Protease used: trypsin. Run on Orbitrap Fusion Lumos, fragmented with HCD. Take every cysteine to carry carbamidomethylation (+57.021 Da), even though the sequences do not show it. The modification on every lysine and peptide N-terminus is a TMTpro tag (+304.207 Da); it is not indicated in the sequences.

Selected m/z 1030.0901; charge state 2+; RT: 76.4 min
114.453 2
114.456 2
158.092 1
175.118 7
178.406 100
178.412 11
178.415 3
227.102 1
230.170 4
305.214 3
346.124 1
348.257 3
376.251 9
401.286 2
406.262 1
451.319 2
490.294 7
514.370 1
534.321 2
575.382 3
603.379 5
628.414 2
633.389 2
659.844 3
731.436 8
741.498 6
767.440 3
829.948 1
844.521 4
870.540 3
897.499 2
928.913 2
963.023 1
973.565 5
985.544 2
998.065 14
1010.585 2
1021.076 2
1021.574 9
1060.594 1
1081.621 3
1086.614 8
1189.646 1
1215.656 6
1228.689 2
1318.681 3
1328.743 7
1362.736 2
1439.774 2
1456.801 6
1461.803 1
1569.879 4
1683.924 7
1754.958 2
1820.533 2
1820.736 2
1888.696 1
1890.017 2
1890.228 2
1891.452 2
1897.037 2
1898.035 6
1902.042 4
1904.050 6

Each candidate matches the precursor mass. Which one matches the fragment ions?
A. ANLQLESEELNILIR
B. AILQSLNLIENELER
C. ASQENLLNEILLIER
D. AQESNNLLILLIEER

A = ANLQLESEELNILIR. Looking at matched b and y ions, we get 21 for A, 3 for B, 4 for C and 3 for D.

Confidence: confident, 99%
Assigned peaks:
prec-NH3^2	1021.574
b1	376.251
b4	731.436
y9	1086.614
b2	490.294
y11	1328.743
y1	175.118
y14	1683.924
y12	1456.801
y6	741.498
y10	1215.656
b6	973.565
b3	603.379
y13	1569.879
b5	844.521
intact tag	305.214
y7	870.540
a3	575.382
a1	348.257
b9	1318.681
prec-H2O^2	1021.076
y3	401.286
y12-NH3	1439.774
y5	628.414
b13-NH3	1754.958
b7	1060.594
internal-ESE	346.124
b8	1189.646
y1-NH3	158.092
y4	514.370